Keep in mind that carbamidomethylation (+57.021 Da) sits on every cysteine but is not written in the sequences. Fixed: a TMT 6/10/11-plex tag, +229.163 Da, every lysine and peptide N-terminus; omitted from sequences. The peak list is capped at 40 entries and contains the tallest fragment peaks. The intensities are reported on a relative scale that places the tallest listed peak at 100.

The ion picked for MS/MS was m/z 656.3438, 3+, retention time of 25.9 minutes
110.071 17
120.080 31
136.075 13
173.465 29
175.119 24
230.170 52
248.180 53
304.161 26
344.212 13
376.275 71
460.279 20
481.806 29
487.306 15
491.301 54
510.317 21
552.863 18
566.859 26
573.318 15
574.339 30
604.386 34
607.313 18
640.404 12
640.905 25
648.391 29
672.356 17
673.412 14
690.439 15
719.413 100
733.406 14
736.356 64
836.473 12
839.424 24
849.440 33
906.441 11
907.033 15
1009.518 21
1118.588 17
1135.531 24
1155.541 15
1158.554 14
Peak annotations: {"376.275": "y1 +K", "491.301": "y2 +D", "604.386": "y3 +L", "719.413": "y4 +D", "1118.588": "y9", "460.279": "b2 +MV", "607.313": "b3 +M(ox)", "736.356": "b4 +E", "849.440": "b5 +I", "1135.531": "b9", "672.356": "b4-CH4SO", "230.170": "cleaved tag"}
Rank 1: MVM(ox)EIGGN(deam)GIDLDK
Conf.: 90%
Modifications: oxidation on M3 and deamidation on N8 | Elemental formula: C78[13C]8H145N17[15N]2O28S2 | Monoisotopic mass: 1966.0157 Da | Taxon: Chaetomium thermophilum

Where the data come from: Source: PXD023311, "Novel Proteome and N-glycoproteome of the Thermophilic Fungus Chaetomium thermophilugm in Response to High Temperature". This one is from Thermochaetoides thermophila. Digest: trypsin. Fragment spectra were generated by HCD and measured on Q Exactive Plus.